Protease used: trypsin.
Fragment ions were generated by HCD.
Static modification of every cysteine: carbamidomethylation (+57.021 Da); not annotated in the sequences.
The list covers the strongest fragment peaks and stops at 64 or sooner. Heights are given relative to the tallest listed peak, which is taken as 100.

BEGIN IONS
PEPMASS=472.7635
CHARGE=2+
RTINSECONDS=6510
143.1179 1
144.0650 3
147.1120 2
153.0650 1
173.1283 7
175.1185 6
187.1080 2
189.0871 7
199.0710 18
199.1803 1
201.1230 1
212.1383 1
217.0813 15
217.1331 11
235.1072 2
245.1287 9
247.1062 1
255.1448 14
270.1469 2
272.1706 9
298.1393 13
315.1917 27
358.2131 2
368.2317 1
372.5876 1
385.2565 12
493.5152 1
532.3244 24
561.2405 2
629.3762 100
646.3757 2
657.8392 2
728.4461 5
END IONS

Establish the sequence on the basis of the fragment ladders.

The precursor has m/z 472.7635 and charge 2+, which gives a neutral mass of 943.512 Da.

y ions: C-terminus first, starting mass water plus a proton (19.018):
y1 175.1185: +156.1007 = R
y2 272.1706: +97.0521 = P
y3 385.2565: +113.0859 = L/I
y4 532.3244: +147.0679 = F
y5 629.3762: +97.0518 = P
y6 728.4461: +99.0699 = V
Subtract the last y ion from the whole peptide (MH+): 216.07 = tentatively D + T, or E + S, order unknown

Combined: [gap 216.07]VPFLPR. These steps give only the mass of each gap. Read L as L or I.

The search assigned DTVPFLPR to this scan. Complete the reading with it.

DT accounts for the 216.07 gap (calc. 216.075).
Total: 943.513 Da calculated, 943.512 Da from the precursor.

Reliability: confident
Peaks accounted for: internal-TV-CO 173.13 | y1 175.12 | a2 189.09 | b2-H2O 199.07 | internal-TV 201.12 | b2 217.08 | internal-PF-CO 217.13 | internal-PF 245.13 | y2-NH3 255.14 | y2 272.17 | b3-H2O 298.14 | y5^2+ 315.19 | internal-PFL 358.21 | y3-NH3 368.23 | y3 385.26 | y4 532.32 | y5 629.38 | y6 728.45